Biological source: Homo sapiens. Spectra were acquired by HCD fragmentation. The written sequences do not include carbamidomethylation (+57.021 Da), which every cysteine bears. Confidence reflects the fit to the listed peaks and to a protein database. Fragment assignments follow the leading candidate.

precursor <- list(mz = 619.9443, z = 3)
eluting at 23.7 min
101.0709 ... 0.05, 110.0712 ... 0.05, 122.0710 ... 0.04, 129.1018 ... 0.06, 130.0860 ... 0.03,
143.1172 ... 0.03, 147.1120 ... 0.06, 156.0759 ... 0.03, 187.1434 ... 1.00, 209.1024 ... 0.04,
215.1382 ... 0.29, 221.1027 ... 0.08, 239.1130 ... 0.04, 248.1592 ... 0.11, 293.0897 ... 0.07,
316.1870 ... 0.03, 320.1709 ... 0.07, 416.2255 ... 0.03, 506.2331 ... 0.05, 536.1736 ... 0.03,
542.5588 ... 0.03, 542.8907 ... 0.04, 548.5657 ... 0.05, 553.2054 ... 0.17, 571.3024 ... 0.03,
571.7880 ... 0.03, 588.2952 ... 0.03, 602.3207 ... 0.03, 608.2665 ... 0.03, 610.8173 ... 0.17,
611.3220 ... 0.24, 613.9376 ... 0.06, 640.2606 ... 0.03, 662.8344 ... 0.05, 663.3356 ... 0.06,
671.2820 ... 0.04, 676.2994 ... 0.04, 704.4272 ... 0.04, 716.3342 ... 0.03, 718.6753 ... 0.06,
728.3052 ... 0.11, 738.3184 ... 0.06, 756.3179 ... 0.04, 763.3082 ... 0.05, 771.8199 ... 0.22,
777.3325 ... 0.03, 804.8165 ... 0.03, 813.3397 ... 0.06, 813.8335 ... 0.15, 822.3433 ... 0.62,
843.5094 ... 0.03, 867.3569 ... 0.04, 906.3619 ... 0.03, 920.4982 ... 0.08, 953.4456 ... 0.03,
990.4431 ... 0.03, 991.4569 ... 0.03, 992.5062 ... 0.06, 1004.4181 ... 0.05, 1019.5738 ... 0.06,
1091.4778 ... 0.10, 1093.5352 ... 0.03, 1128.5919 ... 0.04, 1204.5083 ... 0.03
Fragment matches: 110.0712 -> Imm-H, 187.1434 -> a2, 209.1024 -> int HA, 215.1382 -> b2, 293.0897 -> y2, 316.1870 -> b3, 536.1736 -> y4-NH3, 548.5657 -> y15+++, 553.2054 -> y4, 613.9376 -> precursor-H2O+++, 671.2820 -> y11++, 728.3052 -> y13++, 738.3184 -> y6, 763.3082 -> y14-NH3++, 771.8199 -> y14++, 813.3397 -> y15-H2O++, 813.8335 -> y15-NH3++, 822.3433 -> y15++, 867.3569 -> y7, 991.4569 -> b10, 1004.4181 -> y8, 1204.5083 -> y10
Matches:
- TLTSGGHAEHEGKPYCN [0.99]
Molecular formula: C77H116N24O28S | Monoisotopic mass: 1856.8112 Da | Error: -0.0 ppm | Explained intensity: 59% | Cleavages seen: 10 of 16 | Protein: Cysteine-rich protein 1 (CRIP1, P50238) | Residues: 37-53 | Protein's organism: Homo sapiens | Precursor neutral mass: 1856.811 Da | Order taken from the database: T1-L2, A8-E9, G12-K13, P14-Y15, C16-N17